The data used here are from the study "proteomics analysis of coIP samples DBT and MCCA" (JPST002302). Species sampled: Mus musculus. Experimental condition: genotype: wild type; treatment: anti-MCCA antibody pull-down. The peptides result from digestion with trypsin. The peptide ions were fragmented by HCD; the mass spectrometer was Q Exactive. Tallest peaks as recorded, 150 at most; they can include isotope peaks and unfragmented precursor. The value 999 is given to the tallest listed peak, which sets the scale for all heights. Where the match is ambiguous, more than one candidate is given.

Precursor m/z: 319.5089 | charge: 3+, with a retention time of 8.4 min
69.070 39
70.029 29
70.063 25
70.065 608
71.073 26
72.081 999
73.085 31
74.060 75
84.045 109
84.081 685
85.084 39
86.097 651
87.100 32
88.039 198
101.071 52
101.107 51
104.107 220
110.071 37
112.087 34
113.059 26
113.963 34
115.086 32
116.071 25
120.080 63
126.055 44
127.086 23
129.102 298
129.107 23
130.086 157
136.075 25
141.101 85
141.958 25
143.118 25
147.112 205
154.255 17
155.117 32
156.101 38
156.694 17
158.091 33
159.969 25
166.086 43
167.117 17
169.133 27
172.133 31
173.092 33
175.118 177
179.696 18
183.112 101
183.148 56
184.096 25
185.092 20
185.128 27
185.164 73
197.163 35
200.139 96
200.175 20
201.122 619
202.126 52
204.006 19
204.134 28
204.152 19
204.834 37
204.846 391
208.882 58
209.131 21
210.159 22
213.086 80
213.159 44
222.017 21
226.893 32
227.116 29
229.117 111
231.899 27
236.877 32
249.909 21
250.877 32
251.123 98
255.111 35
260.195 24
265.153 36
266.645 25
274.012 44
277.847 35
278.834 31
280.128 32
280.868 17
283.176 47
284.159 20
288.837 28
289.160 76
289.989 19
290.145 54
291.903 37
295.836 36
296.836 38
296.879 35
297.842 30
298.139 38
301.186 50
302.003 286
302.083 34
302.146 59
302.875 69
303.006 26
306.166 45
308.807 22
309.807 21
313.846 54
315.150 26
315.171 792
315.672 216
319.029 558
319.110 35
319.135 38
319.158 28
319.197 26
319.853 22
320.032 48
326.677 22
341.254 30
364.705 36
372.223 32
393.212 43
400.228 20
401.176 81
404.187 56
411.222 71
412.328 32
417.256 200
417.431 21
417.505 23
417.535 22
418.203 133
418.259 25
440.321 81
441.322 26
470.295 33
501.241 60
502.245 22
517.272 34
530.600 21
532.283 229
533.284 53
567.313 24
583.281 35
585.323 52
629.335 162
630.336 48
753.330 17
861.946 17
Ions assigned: 147.112: y1 +K | 74.060: y1(2+) | 417.256: y3 +NR | 209.131: y3(2+) | 532.283: y4 +D | 266.645: y4(2+) | 629.335: y5 +P | 315.171: y5(2+) | 364.705: y6(2+) +V | 229.117: b2 +DL | 129.102: y1-18 | 130.086: y1-17 | 400.228: y3-17 | 306.166: y5-18(2+) | 88.039: a1 | 201.122: a2 | 185.092: internal PD-28 | 185.164: internal LV-28 | 213.086: internal PD | 213.159: internal LV | 70.065: imm P | 72.081: imm V | 84.081: imm K-17 | 86.097: imm L/I | 101.107: imm K | 112.087: imm R-17 | 73.085: imm V+i | 85.084: imm K-17+i | 87.100: imm L/I+i | 202.126: a2+i | 315.672: y5(2+)+i | 533.284: y4+i | 630.336: y5+i
Plausible peptides: {"DLVPDNRK": 0.95}
Mass error: -4.0 ppm; Intensity explained: 54%; Backbone bonds with an ion: 5 of 7; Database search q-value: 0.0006; Protein match: RNA transcription, translation and transport factor protein (RTRAF, Q9CQE8); Taxon: Mus musculus; Neutral mass: 955.505 Da